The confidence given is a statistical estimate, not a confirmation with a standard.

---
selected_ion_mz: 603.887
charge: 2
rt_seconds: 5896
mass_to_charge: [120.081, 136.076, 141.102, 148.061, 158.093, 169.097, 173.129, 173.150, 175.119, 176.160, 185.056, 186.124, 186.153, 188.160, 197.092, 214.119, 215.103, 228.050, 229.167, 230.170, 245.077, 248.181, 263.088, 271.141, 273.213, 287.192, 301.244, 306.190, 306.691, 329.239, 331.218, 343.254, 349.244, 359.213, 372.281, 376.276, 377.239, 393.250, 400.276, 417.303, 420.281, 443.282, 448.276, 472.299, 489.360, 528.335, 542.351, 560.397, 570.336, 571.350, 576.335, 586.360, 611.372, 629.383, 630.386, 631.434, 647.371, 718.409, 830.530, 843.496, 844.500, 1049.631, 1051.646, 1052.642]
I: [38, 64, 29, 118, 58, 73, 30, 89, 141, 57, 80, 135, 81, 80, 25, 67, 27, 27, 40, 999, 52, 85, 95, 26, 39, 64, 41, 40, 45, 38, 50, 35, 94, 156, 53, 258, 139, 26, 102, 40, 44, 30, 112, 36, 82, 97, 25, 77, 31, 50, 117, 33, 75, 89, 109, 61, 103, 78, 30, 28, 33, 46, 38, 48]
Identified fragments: 120.08 imm. F | 230.17 whole tag | 271.14 internal AQA | 349.24 a1+ | 376.28 y1+ | 377.24 b1+ | 420.28 a2+ | 448.28 b2+ | 489.36 y2+ | 560.40 y3+ | 576.34 b3+ | 631.43 y4+ | 647.37 b4+ | 718.41 b5+ | 830.53 y6+
Sequence: [TMT6plex]-FAQAALK[TMT6plex]
Certainty: high
Mods: a TMT 6/10/11-plex tag on the N-terminus and a TMT 6/10/11-plex tag on K7; Formula: C51[13C]8H97N11[15N]2O13; Theoretical neutral mass: 1205.7538 Da; Matched intensity: 43%; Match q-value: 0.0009; Protein's organism: Emiliania huxleyi; Measured neutral mass: 1205.759 Da

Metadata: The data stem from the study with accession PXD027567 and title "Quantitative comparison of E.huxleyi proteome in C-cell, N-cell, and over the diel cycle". Source species: Emiliania huxleyi. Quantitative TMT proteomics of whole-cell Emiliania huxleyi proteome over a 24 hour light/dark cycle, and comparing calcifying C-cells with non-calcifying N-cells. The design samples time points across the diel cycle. Proteins were cut into peptides with trypsin. Which instrument and fragmentation? Q Exactive HF and HCD.